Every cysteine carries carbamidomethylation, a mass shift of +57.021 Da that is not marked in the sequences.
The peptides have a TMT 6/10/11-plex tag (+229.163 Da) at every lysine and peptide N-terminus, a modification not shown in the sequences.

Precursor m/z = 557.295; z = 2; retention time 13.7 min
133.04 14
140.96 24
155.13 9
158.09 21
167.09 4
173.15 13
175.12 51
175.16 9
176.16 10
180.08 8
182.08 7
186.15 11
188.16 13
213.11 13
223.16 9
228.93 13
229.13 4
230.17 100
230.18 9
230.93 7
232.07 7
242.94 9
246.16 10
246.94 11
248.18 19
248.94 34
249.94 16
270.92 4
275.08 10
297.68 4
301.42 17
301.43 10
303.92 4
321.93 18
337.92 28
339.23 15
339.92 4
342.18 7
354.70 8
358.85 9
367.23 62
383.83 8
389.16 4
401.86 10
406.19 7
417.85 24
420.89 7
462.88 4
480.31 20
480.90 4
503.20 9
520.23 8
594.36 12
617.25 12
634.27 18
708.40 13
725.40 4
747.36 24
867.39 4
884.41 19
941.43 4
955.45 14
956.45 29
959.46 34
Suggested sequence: HINNCAR, 99%
Mods: only the fixed ones; Formula: C42[13C]4H77N16[15N]O13S; Calculated mass: 1112.5712 Da; Matched intensity: 44%; Bonds covered: 6 of 6; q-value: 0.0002; Species: Mus musculus; Residues whose order the peaks leave open: none
Identified fragments: 175.12 = y(1); 246.16 = y(2); 406.19 = y(3); 520.23 = y(4); 634.27 = y(5); 747.36 = y(6); 367.23 = b(1); 480.31 = b(2); 594.36 = b(3); 708.40 = b(4); 354.70 = b(4)++; 158.09 = y(1)-NH3; 229.13 = y(2)-NH3; 389.16 = y(3)-NH3; 503.20 = y(4)-NH3; 617.25 = y(5)-NH3; 339.23 = a(1); 342.18 = internal INN; 133.04 = imm(C(cam)); 230.17 = tag ion

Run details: Species: Mus musculus. Recorded for this sample: run type: fraction series; material: hippocampus; time: 12 months of age; extract: RIPA-insoluble fraction (8 M urea, 2% SDS); tmt mix: wild type and N40K transgenic; fraction: 35. The proteins underwent trypsin digestion. Spectra were recorded on Q Exactive HF using HCD fragmentation.